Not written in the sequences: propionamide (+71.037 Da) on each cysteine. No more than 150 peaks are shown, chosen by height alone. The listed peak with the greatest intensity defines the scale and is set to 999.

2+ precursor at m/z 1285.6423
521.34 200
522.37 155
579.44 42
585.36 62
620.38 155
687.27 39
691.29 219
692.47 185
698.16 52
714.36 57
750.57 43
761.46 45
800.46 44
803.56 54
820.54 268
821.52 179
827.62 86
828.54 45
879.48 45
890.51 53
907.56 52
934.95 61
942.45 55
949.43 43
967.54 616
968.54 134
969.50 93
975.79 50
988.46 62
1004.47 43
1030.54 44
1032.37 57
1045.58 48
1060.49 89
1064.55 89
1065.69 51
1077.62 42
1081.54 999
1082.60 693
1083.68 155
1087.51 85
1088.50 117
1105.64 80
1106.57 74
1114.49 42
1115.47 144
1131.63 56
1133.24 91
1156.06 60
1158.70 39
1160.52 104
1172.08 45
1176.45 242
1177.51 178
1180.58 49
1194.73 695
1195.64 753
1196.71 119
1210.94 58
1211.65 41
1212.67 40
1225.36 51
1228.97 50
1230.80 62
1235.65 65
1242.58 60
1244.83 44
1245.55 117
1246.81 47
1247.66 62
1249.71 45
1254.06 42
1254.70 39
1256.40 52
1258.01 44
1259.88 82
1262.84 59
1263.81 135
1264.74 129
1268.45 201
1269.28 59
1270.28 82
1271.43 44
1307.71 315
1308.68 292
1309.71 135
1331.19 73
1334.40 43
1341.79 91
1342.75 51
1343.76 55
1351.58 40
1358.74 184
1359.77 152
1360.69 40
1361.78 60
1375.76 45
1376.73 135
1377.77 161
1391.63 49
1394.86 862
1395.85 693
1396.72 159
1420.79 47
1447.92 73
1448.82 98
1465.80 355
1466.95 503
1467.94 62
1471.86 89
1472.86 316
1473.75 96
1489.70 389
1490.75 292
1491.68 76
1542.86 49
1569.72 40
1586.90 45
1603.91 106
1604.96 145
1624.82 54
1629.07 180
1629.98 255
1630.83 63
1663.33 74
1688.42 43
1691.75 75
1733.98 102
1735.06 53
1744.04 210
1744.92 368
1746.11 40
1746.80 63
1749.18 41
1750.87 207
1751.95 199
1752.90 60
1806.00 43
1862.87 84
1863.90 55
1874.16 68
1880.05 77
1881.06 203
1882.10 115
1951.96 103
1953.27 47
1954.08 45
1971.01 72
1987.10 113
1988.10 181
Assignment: VELLENEDYASLLNFEAVQAFR, 99%
Modified residues: none
Chemical formula: C116H176N28O38
Calculated monoisotopic mass: 2569.2700 Da
Explained intensity: 54%
Precursor neutral mass: 2569.270 Da
Stretches of unproven order: V1-E5, N6-E7, Q19-R22
Matched peaks: y4 521.34, y5 620.38, y6 691.29, y7 820.54, y8 967.54, y9 1081.54, y10 1194.73, y11 1307.71, y12 1394.86, y13 1465.80, y14 1629.07, y15 1744.04, y17 1987.10, b7 827.62, b8 942.45, b9 1105.64, b10 1176.45, b12 1376.73, b13 1489.70, b14 1603.91, b15 1750.87, b16 1880.05, y8-H2O 949.43, y9-NH3 1064.55, y12-NH3 1377.77, y13-NH3 1448.82, b9-H2O 1087.51, b9-NH3 1088.50, b11-H2O 1245.55, b12-H2O 1358.74, b13-H2O 1471.86, b14-NH3 1586.90, b15-NH3 1733.98, b16-NH3 1862.87, a9 1077.62, y7 13C 821.52, b7 13C 828.54, y8 13C 968.54, y9-NH3 13C 1065.69, y9 13C 1082.60, b10 13C 1177.51, y11 13C 1308.68, b12-H2O 13C 1359.77, y12 13C 1395.85, b13 13C 1490.75, b15-NH3 13C 1735.06, b15 13C 1751.95, b16-NH3 13C 1863.90

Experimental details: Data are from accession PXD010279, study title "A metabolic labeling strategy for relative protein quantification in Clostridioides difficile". The biological material was derived from Clostridioides difficile 630. Conditions of this sample: strain: 630Δerm; material: cells; extract: cytosolic protein fraction; medium: brain heart infusion (BHI) complex medium; time: late exponential phase; internal standard: 15N-labelled cells grown on 15N-CDCM. enzyme=trypsin. Instrument: LTQ Orbitrap Velos (fragmentation by CID). Fragment masses are of low resolution, good to about 0.5 m/z.